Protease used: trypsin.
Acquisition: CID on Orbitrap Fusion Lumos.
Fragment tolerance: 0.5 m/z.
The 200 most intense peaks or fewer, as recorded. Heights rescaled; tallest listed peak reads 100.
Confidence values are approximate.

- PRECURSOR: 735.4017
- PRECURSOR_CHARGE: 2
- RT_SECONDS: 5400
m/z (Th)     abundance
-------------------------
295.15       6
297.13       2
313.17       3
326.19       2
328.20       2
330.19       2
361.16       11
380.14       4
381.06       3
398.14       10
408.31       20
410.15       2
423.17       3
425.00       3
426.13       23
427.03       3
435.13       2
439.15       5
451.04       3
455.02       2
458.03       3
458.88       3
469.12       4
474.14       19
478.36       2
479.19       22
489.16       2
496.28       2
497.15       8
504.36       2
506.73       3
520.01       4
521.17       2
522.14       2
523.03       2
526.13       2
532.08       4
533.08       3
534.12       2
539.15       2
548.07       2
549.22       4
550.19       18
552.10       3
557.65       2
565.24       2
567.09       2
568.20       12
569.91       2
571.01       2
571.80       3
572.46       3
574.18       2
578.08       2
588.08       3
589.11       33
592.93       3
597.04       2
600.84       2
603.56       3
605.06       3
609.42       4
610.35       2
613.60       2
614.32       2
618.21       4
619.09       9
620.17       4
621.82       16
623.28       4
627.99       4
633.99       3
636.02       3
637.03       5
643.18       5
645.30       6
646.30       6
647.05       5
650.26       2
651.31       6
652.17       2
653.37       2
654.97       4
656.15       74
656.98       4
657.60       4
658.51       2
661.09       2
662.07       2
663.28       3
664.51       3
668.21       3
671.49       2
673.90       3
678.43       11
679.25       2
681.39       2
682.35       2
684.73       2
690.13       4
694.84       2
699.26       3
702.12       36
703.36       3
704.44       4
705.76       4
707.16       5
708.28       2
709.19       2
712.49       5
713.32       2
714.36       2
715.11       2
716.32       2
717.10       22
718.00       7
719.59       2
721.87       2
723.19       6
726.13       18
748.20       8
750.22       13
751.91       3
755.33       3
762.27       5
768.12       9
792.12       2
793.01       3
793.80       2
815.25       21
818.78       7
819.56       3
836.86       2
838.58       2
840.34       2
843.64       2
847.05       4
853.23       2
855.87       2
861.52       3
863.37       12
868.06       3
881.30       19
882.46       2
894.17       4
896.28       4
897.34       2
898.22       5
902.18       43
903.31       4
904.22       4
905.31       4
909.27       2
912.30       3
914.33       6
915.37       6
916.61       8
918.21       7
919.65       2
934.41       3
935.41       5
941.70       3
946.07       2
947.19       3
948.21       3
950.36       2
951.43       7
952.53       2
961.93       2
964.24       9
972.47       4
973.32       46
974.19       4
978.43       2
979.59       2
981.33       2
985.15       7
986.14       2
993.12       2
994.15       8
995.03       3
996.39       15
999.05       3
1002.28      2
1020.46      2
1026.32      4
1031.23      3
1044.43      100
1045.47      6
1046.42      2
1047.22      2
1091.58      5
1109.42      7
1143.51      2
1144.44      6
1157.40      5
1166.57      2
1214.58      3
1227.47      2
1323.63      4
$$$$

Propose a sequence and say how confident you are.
{"TGPGIAASLIDLGER": 0.99}

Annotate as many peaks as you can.
361.16 y3 | 398.14 a5 | 408.31 y7^2 | 426.13 b5 | 427.03 b5+i | 469.12 a6 | 474.14 y4 | 479.19 b6-H2O | 497.15 b6 | 550.19 b7-H2O | 568.20 b7 | 589.11 y5 | 656.15 y13^2 | 702.12 y6 | 726.13 precursor-H2O^2 | 750.22 b9-H2O | 768.12 b9 | 815.25 y7 | 863.37 b10-H2O | 881.30 b10 | 882.46 b10+i | 902.18 y8 | 903.31 y8+i | 973.32 y9 | 974.19 y9+i | 996.39 b11 | 1044.43 y10 | 1045.47 y10+i | 1109.42 b12

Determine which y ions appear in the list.
y3, y4, y5, y6, y7, y8, y9, y10 and y13.

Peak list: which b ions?
b5, b6, b7, b9, b10, b11 and b12.

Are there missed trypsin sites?
It has none.